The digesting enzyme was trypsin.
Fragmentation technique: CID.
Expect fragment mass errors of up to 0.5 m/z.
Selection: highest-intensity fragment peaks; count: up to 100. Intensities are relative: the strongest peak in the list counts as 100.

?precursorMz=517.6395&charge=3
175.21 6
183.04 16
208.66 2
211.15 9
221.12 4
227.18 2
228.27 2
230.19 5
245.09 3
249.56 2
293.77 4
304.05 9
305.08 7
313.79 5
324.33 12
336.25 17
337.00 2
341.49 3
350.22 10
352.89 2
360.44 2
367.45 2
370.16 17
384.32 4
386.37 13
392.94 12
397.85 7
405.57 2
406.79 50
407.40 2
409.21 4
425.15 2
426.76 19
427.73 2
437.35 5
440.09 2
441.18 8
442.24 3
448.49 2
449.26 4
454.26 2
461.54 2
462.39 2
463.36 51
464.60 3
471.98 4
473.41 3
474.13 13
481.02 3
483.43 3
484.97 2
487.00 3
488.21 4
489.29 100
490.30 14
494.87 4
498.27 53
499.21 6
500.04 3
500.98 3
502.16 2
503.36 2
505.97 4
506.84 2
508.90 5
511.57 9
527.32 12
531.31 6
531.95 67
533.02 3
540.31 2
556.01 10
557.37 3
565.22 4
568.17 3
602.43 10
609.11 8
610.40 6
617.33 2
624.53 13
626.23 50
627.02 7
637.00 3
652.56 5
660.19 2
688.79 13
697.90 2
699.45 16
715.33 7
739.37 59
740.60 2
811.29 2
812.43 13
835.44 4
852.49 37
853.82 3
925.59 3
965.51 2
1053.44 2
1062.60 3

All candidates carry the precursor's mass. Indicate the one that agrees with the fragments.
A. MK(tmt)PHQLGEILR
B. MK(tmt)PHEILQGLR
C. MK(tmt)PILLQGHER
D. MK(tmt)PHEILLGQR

Option C, MK(tmt)PILLQGHER. Matched b and y ions stand at 11 for A, 15 for B, 30 for C and 17 for D.

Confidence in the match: 0.99
Peak labels:
489.29 → b_2
531.95 → y_9++
739.37 → y_6
498.27 → y_4
463.36 → b_6++
626.23 → y_5
406.79 → b_5++
852.49 → y_7
426.76 → y_7++
370.16 → y_6++
699.45 → b_4
490.30 → b_2 iso1
624.53 → b_9++
812.43 → b_5
688.79 → b_10++
474.13 → y_10+++ or y_8-H2O++
527.32 → b_7++
350.22 → b_4++
556.01 → b_8++
304.05 → y_2
511.57 → p-H2O+++
441.18 → y_3
499.21 → y_4 iso1
313.79 → y_5++
925.59 → b_6
1062.60 → y_9
442.24 → y_3 iso1
965.51 → y_8